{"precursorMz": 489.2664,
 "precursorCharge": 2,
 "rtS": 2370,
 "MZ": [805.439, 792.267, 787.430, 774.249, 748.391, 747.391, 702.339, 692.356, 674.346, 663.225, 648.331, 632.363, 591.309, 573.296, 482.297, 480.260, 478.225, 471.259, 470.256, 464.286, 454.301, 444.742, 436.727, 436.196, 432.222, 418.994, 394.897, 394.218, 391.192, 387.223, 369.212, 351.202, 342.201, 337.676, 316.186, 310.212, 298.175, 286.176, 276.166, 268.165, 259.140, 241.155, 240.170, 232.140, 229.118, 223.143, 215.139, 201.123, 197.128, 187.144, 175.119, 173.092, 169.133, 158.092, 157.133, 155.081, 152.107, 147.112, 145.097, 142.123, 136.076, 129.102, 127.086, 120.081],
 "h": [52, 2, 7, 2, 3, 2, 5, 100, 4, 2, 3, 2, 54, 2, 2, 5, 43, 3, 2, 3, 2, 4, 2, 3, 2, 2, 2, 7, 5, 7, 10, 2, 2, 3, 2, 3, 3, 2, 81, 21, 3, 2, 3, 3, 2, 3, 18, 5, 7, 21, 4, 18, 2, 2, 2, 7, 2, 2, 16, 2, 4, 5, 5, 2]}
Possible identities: {"ATLTLSDTR": 0.99}
Molecular formula: C40H72N12O16 | Theoretical neutral mass: 976.5189 Da | Bonds covered: 7 of 8
Marked peaks: 175.119 y1; 276.166 y2; 391.192 y3; 478.225 y4; 591.309 y5; 692.356 y6; 805.439 y7; 173.092 b2; 286.176 b3; 387.223 b4; 158.092 y1-NH3; 259.140 y2-NH3; 573.296 y5-H2O; 674.346 y6-H2O; 337.676 y6-H2O²⁺; 787.430 y7-H2O; 394.218 y7-H2O²⁺; 444.742 y8-H2O²⁺; 155.081 b2-H2O; 268.165 b3-H2O; 369.212 b4-H2O; 482.297 b5-H2O; 145.097 a2; 480.260 precursor-H2O²⁺; 187.144 internal TL-CO; 197.128 internal TL-H2O; 201.123 internal LS; 215.139 internal TL; 298.175 internal TLT-H2O; 316.186 internal TLT

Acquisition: Conditions of this sample: organism: Lactiplantibacillus plantarum; strain: PCM 2675; material: extracellular vesicles; medium: MRS agar. enzyme=trypsin. Mass spectrometer: Q Exactive HF.